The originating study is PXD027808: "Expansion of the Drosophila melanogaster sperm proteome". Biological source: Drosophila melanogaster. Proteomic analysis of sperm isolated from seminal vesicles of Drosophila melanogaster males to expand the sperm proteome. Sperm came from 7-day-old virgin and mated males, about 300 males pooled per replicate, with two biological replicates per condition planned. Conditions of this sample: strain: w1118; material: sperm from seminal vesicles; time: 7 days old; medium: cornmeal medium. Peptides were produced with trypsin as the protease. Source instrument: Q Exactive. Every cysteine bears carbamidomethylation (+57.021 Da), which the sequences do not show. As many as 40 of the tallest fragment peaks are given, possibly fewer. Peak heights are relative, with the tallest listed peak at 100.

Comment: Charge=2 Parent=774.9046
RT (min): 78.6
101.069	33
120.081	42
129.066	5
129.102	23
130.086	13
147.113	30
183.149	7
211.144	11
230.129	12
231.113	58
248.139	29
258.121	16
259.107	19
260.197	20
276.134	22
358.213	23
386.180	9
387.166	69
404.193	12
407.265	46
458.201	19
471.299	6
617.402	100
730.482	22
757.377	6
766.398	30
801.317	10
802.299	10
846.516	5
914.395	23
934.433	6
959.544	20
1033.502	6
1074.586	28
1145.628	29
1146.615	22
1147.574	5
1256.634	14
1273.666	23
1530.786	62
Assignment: QFQADNDLPIFLK
Assignment confidence: 99%
Source protein: Cytochrome c oxidase subunit 7A-like (COX7AL, Q9VHR9) | Residues: 61-73
Explained peaks: 617.402 = y5+ | 387.166 = b3-NH3+ | 407.265 = y3+ | 120.081 = imm F | 101.069 = a1+ | 147.113 = y1+ | 766.398 = parent-NH3++ | 248.139 = a2+ | 1145.628 = y10+ | 1074.586 = y9+ | 1273.666 = y11+ | 129.102 = y1-H2O+ | 358.213 = internal PIF | 914.395 = b8-H2O+ | 730.482 = y6+ | 276.134 = b2+ | 260.197 = y2+ | 458.201 = b4-NH3+ | 259.107 = b2-NH3+ | 258.121 = b2-H2O+ | 130.086 = y1-NH3+ | 404.193 = b3+ | 211.144 = internal LP | 801.317 = b7-H2O+ | 802.299 = b7-NH3+ | 386.180 = b3-H2O+ | 183.149 = internal LP-CO | 471.299 = internal LPIF